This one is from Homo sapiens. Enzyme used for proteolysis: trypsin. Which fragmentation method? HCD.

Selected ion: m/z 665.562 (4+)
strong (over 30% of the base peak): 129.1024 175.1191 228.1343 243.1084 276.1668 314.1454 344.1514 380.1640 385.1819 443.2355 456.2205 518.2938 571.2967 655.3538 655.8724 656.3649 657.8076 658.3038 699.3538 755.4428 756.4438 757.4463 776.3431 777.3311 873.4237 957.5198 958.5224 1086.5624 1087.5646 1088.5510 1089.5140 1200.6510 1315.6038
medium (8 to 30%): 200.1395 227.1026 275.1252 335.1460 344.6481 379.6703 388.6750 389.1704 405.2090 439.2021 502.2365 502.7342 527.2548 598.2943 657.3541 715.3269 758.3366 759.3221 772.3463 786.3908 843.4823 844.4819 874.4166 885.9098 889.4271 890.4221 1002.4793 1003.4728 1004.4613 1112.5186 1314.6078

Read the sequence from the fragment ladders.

Taking the precursor at m/z 665.562 with its charge of 4+, we get a neutral mass of 2658.219 Da.

Reading from the C-terminal end, the y series starts at water plus a proton (19.018):
y1 175.1191: +156.1013 = R
y2 276.1668: +101.0477 = T
y3 405.2090: +129.0422 = E
y4 518.2938: +113.0848 = L/I
y5 655.3538: +137.0600 = H
y6 786.3908: +131.0370 = M
y7 873.4237: +87.0329 = S
y8 1002.4793: +129.0556 = perhaps E
y9 1089.5140: +87.0347 = S
y11 1315.6038: +226.0898 = perhaps E + P (order unknown)
Taking the last y ion from MH+ leaves 1343.62 = a gap, not read here

Stepping through the b ions from the N-terminus, beginning from a proton (1.007):
b2 275.1252: +274.1179 = perhaps H + H
b3 389.1704: +114.0452 = N
b? 776.3431: +387.1727 = a gap, not read here
b? 889.4271: +113.0840 = L/I
b? 1003.4728: +114.0457 = N

From b 1003.4728, y 1315.6038 and the neutral mass: 341.16 = a gap, not read here

So far the sequence reads [274.1179 Da]N[387.1727 Da]LN[341.16 Da][226.0898 Da]S[129.0556 Da]SMHLETR, with masses in place of the unread parts. Mass does not tell L from I, so L stands for either.

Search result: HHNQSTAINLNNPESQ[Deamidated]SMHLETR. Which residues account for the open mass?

HH accounts for the 274.1179 gap (calc. 274.118).
QSTA accounts for the 387.1727 gap (calc. 387.175).
LNN accounts for the 341.16 gap (calc. 341.170).
PE accounts for the 226.0898 gap (calc. 226.095).
Q[Deamidated] accounts for the 129.0556 gap (calc. 129.043).
Its calculated mass is 2658.220 Da, and the precursor gives 2658.219.

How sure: 0.85
Competing matches: HHNQSTAINLNN[Deamidated]PESQSMHLETR [0.10]
Ion assignments (best match): {"175.1191": "y1", "275.1252": "b2", "276.1668": "y2", "344.1514": "b6-18(2+)", "344.6481": "b6-17(2+)", "379.6703": "b7-18(2+)", "380.1640": "b7-17(2+)", "385.1819": "y6-17(2+)", "388.6750": "b7(2+)", "389.1704": "b3", "405.2090": "y3", "439.2021": "y11(3+)", "456.2205": "int NLNN", "502.2365": "b9(2+)", "502.7342": "b9(2+) M+1", "518.2938": "y4", "655.3538": "y5", "658.3038": "y11(2+)", "715.3269": "y12(2+)", "758.3366": "b7-18", "759.3221": "b7-17", "772.3463": "y13(2+)", "776.3431": "b7", "786.3908": "y6", "873.4237": "y7", "885.9098": "y15(2+)", "889.4271": "b8", "1002.4793": "y8", "1003.4728": "b9", "1089.5140": "y9", "1315.6038": "y11"}